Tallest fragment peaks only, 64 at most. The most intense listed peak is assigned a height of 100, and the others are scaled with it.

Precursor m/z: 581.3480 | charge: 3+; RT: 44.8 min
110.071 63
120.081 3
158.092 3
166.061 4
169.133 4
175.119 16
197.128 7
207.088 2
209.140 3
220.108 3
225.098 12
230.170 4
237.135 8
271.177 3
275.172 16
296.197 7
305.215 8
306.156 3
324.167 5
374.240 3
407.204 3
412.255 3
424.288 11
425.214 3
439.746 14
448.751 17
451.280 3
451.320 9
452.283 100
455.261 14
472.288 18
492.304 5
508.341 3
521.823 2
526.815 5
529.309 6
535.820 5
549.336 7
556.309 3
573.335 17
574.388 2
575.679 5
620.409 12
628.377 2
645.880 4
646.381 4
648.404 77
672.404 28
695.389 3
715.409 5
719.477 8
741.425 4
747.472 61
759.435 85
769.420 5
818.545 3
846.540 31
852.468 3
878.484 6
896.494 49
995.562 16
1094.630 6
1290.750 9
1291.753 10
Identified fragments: 110.071 is imm. H, 120.081 is imm. F, 158.092 is y1-NH3, 169.133 is PV-CO internal, 175.119 is y1, 197.128 is PV internal, 207.088 is HS-H2O internal, 209.140 is VH-CO internal, 225.098 is HS internal, 237.135 is VH internal, 271.177 is y2-NH3, 296.197 is PVV internal, 305.215 is tag ion, 306.156 is VHS-H2O internal, 324.167 is VHS internal, 424.288 is a1, 425.214 is HSVT internal, 439.746 is y8-H2O++, 448.751 is y8++, 452.283 is b1, 455.261 is y4-NH3, 472.288 is y4, 492.304 is b6++, 526.815 is b7-H2O++, 535.820 is b7++, 549.336 is b2, 556.309 is y5-NH3, 573.335 is y5, 620.409 is a3, 645.880 is y12++, 646.381 is y12++ isotope, 648.404 is b3, 672.404 is y6, 719.477 is a4, 741.425 is y7-H2O, 747.472 is b4, 759.435 is y7, 818.545 is a5, 846.540 is b5, 878.484 is y8-H2O, 896.494 is y8, 995.562 is y9, 1094.630 is y10, 1290.750 is y12, 1291.753 is y12 isotope
Top candidate: [TMTpro]-FPVVVHSVTPSLR (prob. 99%)
Mods: a TMTpro tag on the N-terminus
Formula: C75[13C]7H133N19[15N]2O20
Precursor mass error: +0.6 ppm
Matched intensity: 90%
Species: Mus musculus
Order not fixed by the main ion series: P10-L12

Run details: The origin of the sample is Mus musculus. Recorded for this sample: material: cerebellum; tmt mix: wild type and Fmr1 knockout. Cleavage enzyme: trypsin. The fragmentation method was HCD, and the measurements were made on Orbitrap Eclipse.